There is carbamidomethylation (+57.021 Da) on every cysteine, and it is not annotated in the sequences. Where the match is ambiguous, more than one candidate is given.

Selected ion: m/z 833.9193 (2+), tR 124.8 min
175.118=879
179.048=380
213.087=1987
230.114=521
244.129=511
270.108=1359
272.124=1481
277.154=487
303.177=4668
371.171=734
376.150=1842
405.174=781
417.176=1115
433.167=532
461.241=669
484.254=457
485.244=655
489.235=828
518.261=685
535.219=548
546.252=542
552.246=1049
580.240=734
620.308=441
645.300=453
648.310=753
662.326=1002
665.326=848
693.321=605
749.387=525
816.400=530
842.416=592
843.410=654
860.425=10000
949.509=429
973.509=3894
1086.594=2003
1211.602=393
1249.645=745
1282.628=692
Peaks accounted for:
175.118: y1 +R
303.177: y2 +Q
662.326: y5 +PFD
860.425: y7 +PT
973.509: y8 +I
1086.594: y9 +I
1249.645: y10 +Y
417.176: b4
580.240: b5 +Y
693.321: b6 +I
645.300: y5-NH3
842.416: y7-H2O
552.246: a5
665.326: a6
213.087: internal PD
270.108: internal GPD
277.154: internal YI
376.150: internal PDY
489.235: internal PDYI
Interpretation: FGPDYIIPTPFDQR with an M+1 precursor (0.90)
Molecular formula: C79H112N18O22
Explained intensity: 73%
Cleavages seen: 7 of 13
Neutral mass: 1665.824 Da (M+1 peak)

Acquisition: Species: Cupriavidus metallidurans CH34. Recorded for this sample: medium: Tris-buffered mineral salt medium with sodium gluconate. The peptides come from proteins digested with trypsin. The spectra come from Orbitrap Exploris 480, and fragmentation was by HCD.